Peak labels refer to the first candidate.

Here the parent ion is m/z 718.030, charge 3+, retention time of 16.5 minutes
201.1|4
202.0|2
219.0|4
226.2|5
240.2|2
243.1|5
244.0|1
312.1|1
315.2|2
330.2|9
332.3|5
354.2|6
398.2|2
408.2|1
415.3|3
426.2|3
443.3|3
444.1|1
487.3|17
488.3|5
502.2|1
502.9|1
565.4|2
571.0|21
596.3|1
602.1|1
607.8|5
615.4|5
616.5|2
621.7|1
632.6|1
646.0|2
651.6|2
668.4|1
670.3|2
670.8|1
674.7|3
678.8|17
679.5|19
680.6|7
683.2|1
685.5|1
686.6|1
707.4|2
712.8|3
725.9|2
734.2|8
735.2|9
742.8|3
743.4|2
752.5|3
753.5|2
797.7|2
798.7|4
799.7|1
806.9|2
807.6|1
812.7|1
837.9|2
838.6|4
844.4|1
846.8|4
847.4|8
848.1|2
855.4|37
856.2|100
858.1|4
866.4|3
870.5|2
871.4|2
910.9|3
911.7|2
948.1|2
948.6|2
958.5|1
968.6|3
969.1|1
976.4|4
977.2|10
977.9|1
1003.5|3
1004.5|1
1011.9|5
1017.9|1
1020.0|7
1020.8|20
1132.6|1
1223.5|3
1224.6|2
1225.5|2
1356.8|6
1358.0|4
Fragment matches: 201.1 -> b2, 426.2 -> b5-NH3, 443.3 -> b5, 444.1 -> b5 M+1, 487.3 -> y4, 488.3 -> y4 M+1, 571.0 -> y14+++, 615.4 -> y5, 616.5 -> y5 M+1, 678.8 -> y11++, 752.5 -> y6, 753.5 -> y6 M+1, 847.4 -> y14-NH3++, 855.4 -> y14++, 866.4 -> y7, 976.4 -> y17++, 1020.0 -> y18++, 1356.8 -> y11
Possible peptides: {"ISGGQPQQPQQHNHKPSQR": "99%"}
Chemical formula: C89H142N34O29; Calculated mass: 2151.0682 Da; Bond coverage: 8 of 18; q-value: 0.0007; Precursor neutral mass: 2151.068 Da; Order taken from the database: G3-Q5, P6-Q8, P9-H12, P16-R19

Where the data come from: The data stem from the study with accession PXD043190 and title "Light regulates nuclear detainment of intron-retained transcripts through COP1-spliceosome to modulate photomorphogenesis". The sample is from Arabidopsis thaliana. Conditions of this sample: genotype: DCS6 overexpression (YFP tag); treatment: immunoprecipitation bait DCS6 (YFP tag). The protein sample was treated with trypsin for digestion. Fragmentation was carried out by HCD, with Orbitrap Fusion as the instrument. Fragment masses are of low resolution, good to about 0.5 m/z.